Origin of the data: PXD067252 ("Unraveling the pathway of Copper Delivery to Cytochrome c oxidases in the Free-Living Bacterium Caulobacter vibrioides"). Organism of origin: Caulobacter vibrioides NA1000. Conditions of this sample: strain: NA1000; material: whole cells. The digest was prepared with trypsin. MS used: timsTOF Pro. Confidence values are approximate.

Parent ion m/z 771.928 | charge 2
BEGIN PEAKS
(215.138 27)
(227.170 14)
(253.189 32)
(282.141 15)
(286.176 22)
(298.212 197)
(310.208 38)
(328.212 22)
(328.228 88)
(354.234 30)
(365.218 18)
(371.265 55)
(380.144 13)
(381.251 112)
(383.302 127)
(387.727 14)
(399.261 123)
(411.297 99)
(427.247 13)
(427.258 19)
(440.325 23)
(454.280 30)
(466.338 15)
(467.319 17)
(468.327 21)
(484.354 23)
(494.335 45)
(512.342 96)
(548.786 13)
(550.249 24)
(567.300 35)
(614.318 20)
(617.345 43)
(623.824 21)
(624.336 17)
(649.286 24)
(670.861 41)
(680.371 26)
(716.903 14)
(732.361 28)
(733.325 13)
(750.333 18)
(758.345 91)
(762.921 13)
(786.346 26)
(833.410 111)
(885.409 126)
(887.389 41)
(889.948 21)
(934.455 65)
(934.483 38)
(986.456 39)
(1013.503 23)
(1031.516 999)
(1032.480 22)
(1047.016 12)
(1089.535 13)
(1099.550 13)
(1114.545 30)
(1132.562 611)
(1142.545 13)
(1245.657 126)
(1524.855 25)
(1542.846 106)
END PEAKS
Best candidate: TLLLADEAATQALGR [0.50]; TLLALDEAATQALGR [0.10]
Two adjacent residues could be the other way round.
Observed mass: 1541.841 Da
Labelled peaks (best match):
- b2, 215.138
- int(LLA), 298.212
- b3-H2O, 310.208
- b3, 328.228
- int(LLLA), 411.297
- b5-H2O, 494.335
- b5, 512.342
- parent-H2O²⁺, 762.921
- y10-H2O, 1013.503
- y10, 1031.516
- parent, 1542.846